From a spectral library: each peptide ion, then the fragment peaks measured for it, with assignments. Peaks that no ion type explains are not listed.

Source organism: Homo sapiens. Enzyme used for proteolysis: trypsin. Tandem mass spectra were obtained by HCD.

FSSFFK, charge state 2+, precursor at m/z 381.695
120.081 : 1.00 <immonium F>
129.102 : 0.06 <y1-H2O>
130.086 : 0.04 <y1-NH3>
147.113 : 0.08 <y1>
207.113 : 0.19 <a2>
217.097 : 0.02 <b2-H2O>
235.108 : 0.08 <b2>
276.171 : 0.03 <y2-H2O>
294.181 : 0.20 <y2>
304.129 : 0.11 <b3-H2O>
322.140 : 0.06 <b3>
469.208 : 0.01 <b4>
528.282 : 0.18 <y4>
597.302 : 0.03 <y5-H2O>
615.313 : 0.36 <y5>
Assignment confidence: confident, 98%

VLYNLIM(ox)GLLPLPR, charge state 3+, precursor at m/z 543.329
136.076 : 0.05 <immonium Y>
175.120 : 0.04 <y1>
185.165 : 0.16 <a2>
205.065 : 0.04 <int M(ox)G>
213.161 : 0.09 <b2>
228.136 : 0.02 <int NL>
241.659 : 0.10 <y4^2>
255.145 : 0.11 <y2-NH3>
272.172 : 0.11 <y2>
278.115 : 0.07 <int YN>
318.149 : 0.05 <int IM(ox)G>
385.257 : 0.04 <y3>
391.201 : 0.07 <int LYN>
465.279 : 0.03 <y4-NH3>
482.310 : 1.00 <y4>
490.268 : 0.03 <b4>
504.284 : 0.05 <int LYNL>
575.355 : 0.03 <a5>
586.328 : 0.03 <b5-NH3>
595.395 : 0.27 <y5>
603.353 : 0.08 <b5>
708.475 : 0.03 <y6>
716.437 : 0.03 <b6>
765.500 : 0.17 <y7>
848.541 : 0.07 <y8-CH4SO>
903.469 : 0.04 <b8-NH3>
912.536 : 0.08 <y8>
920.496 : 0.10 <b8>
961.618 : 0.02 <y9-CH4SO>
1033.576 : 0.03 <b9>
Assignment confidence: confident, 99%

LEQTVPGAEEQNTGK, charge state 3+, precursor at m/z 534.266
129.102 : 0.17 <y1-H2O>
155.082 : 0.22 <int PG>
204.135 : 0.18 <y2>
212.103 : 0.27 <int QT-H2O>
215.139 : 0.17 <a2>
226.119 : 0.16 <int PGA>
230.114 : 0.15 <int QT>
243.134 : 0.19 <b2>
305.182 : 0.14 <y3>
355.160 : 0.26 <int PGAE>
371.193 : 0.22 <b3>
419.225 : 0.15 <y4>
454.230 : 0.39 <b4-H2O>
472.239 : 0.23 <b4>
484.205 : 0.07 <int PGAEE>
506.738 : 0.08 <y10-H2O^2>
515.744 : 1.00 <y10^2>
530.256 : 0.19 <y5-NH3>
543.315 : 0.08 <a5>
547.286 : 0.18 <y5>
553.296 : 0.30 <b5-H2O>
571.308 : 0.18 <b5>
658.313 : 0.08 <y6-H2O>
676.324 : 0.38 <y6>
787.359 : 0.09 <y7-H2O>
805.365 : 0.39 <y7>
876.400 : 0.07 <y8>
933.428 : 0.38 <y9>
1030.482 : 0.39 <y10>
Assignment confidence: confident, 99%